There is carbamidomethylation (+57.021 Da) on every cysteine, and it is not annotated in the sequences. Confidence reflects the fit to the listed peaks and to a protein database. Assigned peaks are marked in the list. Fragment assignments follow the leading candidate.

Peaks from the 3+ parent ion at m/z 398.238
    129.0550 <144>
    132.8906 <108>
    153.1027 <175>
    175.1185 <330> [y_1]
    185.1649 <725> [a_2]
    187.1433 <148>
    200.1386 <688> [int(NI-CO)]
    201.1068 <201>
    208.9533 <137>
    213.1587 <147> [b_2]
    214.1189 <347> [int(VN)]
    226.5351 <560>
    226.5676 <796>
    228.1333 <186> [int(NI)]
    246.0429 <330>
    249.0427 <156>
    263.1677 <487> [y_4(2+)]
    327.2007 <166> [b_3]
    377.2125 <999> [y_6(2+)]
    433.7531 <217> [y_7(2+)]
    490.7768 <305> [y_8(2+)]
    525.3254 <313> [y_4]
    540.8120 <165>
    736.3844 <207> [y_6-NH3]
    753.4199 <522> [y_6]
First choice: IVNIPMPPRR (0.99)
Modified residues: none
Molecular formula: C53H93N17O12S
Backbone bonds with an ion: 5 of 9
Protein match: ABC-type Fe3+-hydroxamate transport system, periplasmic component (Ferpe_0795, H9UBL8)
Protein positions: 37-46
Measured neutral mass: 1191.692 Da

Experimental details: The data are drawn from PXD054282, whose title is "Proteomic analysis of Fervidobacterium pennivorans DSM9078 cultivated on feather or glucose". Sample source (organism): Fervidobacterium pennivorans DSM 9078. Recorded for this sample: strain: DSM 9078; genome: CP003260. Proteins were proteolysed with trypsin. Acquired on Orbitrap Exploris 480.